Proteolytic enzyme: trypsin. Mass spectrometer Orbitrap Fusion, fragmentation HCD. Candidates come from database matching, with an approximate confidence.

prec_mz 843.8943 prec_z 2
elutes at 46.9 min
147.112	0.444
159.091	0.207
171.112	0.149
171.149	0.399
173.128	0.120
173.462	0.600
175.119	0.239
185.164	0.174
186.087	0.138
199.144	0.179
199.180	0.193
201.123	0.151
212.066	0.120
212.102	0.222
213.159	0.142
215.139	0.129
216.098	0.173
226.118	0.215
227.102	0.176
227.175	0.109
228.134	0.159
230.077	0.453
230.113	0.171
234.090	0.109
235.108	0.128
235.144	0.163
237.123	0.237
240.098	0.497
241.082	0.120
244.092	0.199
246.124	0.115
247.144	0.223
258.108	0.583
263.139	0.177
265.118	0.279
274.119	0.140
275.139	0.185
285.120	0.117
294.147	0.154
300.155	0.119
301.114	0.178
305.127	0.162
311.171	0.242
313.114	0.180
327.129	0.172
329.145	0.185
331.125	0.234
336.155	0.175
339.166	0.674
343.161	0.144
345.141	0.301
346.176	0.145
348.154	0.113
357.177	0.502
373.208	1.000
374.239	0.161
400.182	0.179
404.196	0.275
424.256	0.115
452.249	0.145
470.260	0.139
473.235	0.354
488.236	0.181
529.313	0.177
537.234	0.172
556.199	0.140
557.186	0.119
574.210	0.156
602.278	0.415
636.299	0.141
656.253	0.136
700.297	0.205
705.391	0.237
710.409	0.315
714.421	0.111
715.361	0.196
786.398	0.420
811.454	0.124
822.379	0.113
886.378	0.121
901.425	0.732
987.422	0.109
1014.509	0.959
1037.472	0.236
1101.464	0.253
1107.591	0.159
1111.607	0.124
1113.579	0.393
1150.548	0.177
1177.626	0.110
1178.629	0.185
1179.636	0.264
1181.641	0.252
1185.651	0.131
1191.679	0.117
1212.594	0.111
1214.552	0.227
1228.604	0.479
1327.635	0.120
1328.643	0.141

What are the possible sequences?
DNTQDVIDAINDPEK - very strong, 99%

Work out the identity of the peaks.
147.11 = y1 | 212.07 = b2-H2O | 230.08 = b2 | 300.16 = internal IDA | 313.11 = b3-H2O | 327.13 = internal NDP | 331.13 = b3 | 343.16 = internal QDV | 345.14 = internal TQD | 373.21 = y3 | 488.24 = y4 | 556.20 = b5-H2O | 557.19 = b5-NH3 | 574.21 = b5 | 602.28 = y5 | 656.25 = b6-NH3 | 715.36 = y6 | 786.40 = y7 | 901.43 = y8 | 1014.51 = y9 | 1113.58 = y10 | 1228.60 = y11

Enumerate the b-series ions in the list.
b2, b3 and b5.

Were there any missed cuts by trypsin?
Zero missed sites.

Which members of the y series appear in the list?
y1, y3, y4, y5, y6, y7, y8, y9, y10 and y11.